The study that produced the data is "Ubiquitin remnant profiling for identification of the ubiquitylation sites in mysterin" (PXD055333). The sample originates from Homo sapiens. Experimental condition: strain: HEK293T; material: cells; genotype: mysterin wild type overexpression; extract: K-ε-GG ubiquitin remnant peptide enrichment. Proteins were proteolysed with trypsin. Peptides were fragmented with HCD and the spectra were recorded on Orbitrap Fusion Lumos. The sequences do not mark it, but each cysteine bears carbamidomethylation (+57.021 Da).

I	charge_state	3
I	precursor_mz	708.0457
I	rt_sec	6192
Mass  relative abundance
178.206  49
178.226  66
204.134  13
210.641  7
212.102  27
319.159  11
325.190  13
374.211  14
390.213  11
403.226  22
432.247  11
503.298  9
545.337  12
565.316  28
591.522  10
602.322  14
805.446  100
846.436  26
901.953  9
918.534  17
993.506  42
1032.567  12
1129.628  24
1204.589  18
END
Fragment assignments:
- y2, 204.13
- y3, 319.16
- y4, 432.25
- y5, 545.34
- y7, 805.45
- y7(2+), 403.23
- y8, 918.53
- y9, 1032.57
- y10, 1129.63
- y10(2+), 565.32
- b2, 390.21
- b3, 503.30
- b6, 846.44
- b7, 993.51
- b9, 1204.59
- internal PN, 212.10
- internal PNL, 325.19
- internal PYLLD, 602.32
ID: FK[+114.0429]LDLDFPNLPYLLDGK (prob. 99%)
Calculated monoisotopic mass: 2121.1146 Da
Bonds covered: 11 of 16
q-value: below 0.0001
Source protein: Glutathione S-transferase Mu 3 (GSTM3, P21266)
Residues the ladder does not order: F1-K2, D4-D6, P11-Y12, G16-K17